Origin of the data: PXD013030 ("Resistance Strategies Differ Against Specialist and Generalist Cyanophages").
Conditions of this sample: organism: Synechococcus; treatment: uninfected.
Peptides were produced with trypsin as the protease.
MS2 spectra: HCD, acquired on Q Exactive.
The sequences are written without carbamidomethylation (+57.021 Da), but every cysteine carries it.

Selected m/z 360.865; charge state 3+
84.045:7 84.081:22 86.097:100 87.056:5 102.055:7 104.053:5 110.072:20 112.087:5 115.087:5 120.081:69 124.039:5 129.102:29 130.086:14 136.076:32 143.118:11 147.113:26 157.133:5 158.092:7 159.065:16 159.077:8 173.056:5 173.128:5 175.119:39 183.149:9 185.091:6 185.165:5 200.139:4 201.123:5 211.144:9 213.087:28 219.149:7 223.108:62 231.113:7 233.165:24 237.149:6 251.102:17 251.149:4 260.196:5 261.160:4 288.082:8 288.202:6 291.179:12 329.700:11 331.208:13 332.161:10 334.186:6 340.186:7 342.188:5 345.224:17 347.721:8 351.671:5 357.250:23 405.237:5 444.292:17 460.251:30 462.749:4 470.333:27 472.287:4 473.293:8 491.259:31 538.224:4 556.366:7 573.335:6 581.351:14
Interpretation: VGDDLHLGVR [very high, 99%]
Modified residues: none; Molecular formula: C46H77N15O15; Cleavages seen: 8 of 9; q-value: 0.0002; Residues the ladder does not order: G8-V9
Assigned peaks:
86.10	L/I immonium
110.07	H immonium
112.09	R-NH3 immonium
129.10	a2+
158.09	y1-NH3+
175.12	y1+
288.08	int. GDD
291.18	y5++
331.21	y3+
347.72	y6++
405.24	y7++
444.29	y4+
462.75	y8++
491.26	y9++
581.35	y5+